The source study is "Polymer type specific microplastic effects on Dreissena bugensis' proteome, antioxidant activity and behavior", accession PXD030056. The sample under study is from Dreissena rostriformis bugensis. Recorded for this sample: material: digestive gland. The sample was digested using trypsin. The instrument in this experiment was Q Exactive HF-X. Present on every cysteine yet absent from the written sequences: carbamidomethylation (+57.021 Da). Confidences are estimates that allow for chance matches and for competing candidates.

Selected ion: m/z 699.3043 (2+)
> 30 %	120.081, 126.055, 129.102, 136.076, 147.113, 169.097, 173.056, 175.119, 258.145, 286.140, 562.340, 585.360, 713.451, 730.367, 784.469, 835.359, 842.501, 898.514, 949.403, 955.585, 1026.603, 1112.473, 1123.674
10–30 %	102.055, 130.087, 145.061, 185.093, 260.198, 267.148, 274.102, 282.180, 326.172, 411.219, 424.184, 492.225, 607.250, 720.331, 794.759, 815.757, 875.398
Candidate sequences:
#1 DGLYNDLDCNAK [99%]
Mods: only the fixed ones | Molecular formula: C57H88N16O23S | Error: +0.8 ppm | Share of listed intensity explained: 39% | Protein match: C-type lectin domain-containing protein (DPMN_163141, A0A9D4IUX4) | Precursor neutral mass: 1396.594 Da
Ion assignments: 129.10 -> y1-H2O, 130.09 -> y1-NH3, 136.08 -> imm. Y, 145.06 -> a2, 147.11 -> y1, 173.06 -> b2, 258.15 -> a3, 286.14 -> b3, 492.23 -> y4, 607.25 -> y5, 720.33 -> y6, 835.36 -> y7, 949.40 -> y8, 1112.47 -> y9